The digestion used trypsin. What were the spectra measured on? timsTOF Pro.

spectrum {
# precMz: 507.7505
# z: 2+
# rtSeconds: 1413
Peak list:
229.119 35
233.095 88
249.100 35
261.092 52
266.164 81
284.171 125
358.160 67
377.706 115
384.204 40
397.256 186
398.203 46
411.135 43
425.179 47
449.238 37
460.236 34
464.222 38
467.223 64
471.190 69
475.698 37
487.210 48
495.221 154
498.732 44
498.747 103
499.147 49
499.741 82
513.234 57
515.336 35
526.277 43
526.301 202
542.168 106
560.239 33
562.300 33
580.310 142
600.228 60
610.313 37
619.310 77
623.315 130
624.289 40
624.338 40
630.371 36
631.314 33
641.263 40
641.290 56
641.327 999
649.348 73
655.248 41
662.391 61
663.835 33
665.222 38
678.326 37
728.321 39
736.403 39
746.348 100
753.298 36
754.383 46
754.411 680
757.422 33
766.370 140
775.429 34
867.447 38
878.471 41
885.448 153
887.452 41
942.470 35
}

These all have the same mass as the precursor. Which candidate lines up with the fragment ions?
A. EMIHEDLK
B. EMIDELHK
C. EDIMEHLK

Option B: EMIDELHK.

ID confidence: 0.99
Fragment annotation: 641.327 (y(5)), 754.411 (y(6)), 526.301 (y(4)), 397.256 (y(3)), 495.221 (DELH internal), 885.448 (y(7)), 623.315 (y(5)-H2O), 284.171 (y(2)), 377.706 (y(6)++), 498.747 (parent-H2O++), 233.095 (a(2)), 471.190 (b(4)-H2O), 358.160 (IDE internal), 600.228 (b(5)-H2O), 261.092 (b(2)), 624.289 (y(5)-NH3), 736.403 (y(6)-H2O), 867.447 (y(7)-H2O), 229.119 (ID internal)